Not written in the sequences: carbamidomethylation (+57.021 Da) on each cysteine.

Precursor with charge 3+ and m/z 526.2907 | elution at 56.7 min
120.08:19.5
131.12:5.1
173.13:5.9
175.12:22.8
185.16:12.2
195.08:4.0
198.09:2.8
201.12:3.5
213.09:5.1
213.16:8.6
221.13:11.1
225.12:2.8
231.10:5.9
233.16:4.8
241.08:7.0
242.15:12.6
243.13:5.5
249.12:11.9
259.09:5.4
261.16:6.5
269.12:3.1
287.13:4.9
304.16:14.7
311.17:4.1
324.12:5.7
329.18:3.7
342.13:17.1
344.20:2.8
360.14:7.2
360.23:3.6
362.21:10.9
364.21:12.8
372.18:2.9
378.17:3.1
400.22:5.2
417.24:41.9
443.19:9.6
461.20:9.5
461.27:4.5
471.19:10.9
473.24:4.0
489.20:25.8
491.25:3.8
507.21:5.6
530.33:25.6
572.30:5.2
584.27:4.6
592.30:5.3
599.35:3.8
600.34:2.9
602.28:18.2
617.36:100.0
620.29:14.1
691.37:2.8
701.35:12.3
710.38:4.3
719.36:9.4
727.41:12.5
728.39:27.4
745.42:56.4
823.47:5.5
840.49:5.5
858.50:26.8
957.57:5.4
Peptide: EETFLVLQSLLER (0.99)
PTMs: none
Monoisotopic mass: 1575.8508 Da
Precursor mass error: -0.3 ppm
Protein match: Fanconi anemia group E protein (FANCE, Q9HB96)
Position in protein: 448-460
Measured neutral mass: 1575.850 Da
Order not fixed by the main ion series: none
Peak assignments:
| m/z | ion |
|---|---|
| 175.12 | y1 |
| 304.16 | y2 |
| 417.24 | y3 |
| 530.33 | y4 |
| 617.36 | y5 |
| 745.42 | y6 |
| 858.50 | y7 |
| 957.57 | y8 |
| 259.09 | b2 |
| 360.14 | b3 |
| 507.21 | b4 |
| 620.29 | b5 |
| 719.36 | b6 |
| 287.13 | y2-17 |
| 400.22 | y3-17 |
| 599.35 | y5-18 |
| 727.41 | y6-18 |
| 728.39 | y6-17 |
| 364.21 | y6-18^2+ |
| 840.49 | y7-18 |
| 241.08 | b2-18 |
| 342.13 | b3-18 |
| 489.20 | b4-18 |
| 602.28 | b5-18 |
| 701.35 | b6-18 |
| 231.10 | a2 |
| 592.30 | a5 |
| 691.37 | a6 |
| 173.13 | internal SL-28 |
| 185.16 | internal LV-28 |
| 201.12 | internal SL |
| 213.16 | internal LV |
| 221.13 | internal TF-28 |
| 225.12 | internal LE-18 |
| 233.16 | internal FL-28 |
| 242.15 | internal LQ |
| 243.13 | internal LE |
| 249.12 | internal TF |
| 261.16 | internal FL |
| 311.17 | internal LQS-18 |
| 329.18 | internal LQS |
| 344.20 | internal TFL-18 |
| 360.23 | internal FLV |
| 362.21 | internal TFL |
| 378.17 | internal ETF |
| 461.27 | internal TFLV |
| 120.08 | imm. F |

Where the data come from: The analysed material came from Homo sapiens. Protease used: trypsin. Precursor fragmentation: HCD.